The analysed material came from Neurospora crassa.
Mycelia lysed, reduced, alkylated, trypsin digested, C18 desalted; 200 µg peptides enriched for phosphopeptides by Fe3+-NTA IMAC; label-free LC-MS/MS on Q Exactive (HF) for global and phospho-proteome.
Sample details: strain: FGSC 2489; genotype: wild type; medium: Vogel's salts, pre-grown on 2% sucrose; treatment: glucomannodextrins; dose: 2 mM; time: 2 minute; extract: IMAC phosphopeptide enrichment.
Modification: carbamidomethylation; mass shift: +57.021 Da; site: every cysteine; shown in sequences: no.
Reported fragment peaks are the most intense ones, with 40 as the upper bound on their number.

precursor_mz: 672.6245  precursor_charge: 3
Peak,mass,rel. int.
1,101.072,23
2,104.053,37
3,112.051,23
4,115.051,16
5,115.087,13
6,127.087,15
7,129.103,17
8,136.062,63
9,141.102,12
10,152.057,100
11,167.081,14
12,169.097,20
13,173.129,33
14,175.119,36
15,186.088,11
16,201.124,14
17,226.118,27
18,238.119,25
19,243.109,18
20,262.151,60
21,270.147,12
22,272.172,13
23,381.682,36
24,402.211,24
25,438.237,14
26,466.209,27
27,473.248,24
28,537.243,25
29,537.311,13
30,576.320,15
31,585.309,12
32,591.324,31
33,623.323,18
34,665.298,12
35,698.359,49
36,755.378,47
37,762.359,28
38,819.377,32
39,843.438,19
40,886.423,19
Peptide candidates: no confident match